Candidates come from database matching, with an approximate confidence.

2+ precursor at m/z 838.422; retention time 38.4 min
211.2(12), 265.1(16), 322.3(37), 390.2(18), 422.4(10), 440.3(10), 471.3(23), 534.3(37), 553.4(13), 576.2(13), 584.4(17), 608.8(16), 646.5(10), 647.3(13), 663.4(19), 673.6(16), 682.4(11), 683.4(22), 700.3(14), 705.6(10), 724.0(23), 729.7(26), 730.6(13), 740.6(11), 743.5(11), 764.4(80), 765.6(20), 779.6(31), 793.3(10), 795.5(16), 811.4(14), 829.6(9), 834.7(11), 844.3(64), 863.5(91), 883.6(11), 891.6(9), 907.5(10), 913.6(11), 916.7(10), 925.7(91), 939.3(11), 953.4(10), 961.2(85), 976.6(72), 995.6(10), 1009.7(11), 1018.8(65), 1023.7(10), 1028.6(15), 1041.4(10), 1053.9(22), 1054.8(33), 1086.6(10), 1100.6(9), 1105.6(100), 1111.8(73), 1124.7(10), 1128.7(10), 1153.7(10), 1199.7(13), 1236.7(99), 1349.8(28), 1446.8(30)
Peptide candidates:
  AGTPLMEIVTEPDFR - 0.99
Theoretical neutral mass: 1674.8287 Da
Explained intensity: 44%
Backbone bonds with an ion: 10 of 14
Neutral mass: 1674.829 Da
Order not fixed by the main ion series: A1-T3, P12-D13, F14-R15
Matched peaks:
y2: 322.3
y4: 534.3
y5: 663.4
y6: 764.4
y7: 863.5
y8: 976.6
y9: 1105.6
y10: 1236.7
y11: 1349.8
y12: 1446.8
y12 2+: 724.0
b5: 440.3
b7: 700.3
b6-H2O: 553.4
b7-H2O: 682.4
b8-H2O: 795.5
b10-H2O: 995.6
b11-H2O: 1124.7
precursor-H2O 2+: 829.6
y6 iso1: 765.6

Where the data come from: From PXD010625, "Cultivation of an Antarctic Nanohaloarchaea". Digestion protease: trypsin. Spectrometer: Orbitrap Fusion Lumos. Fragment masses are of low resolution, good to about 0.5 m/z.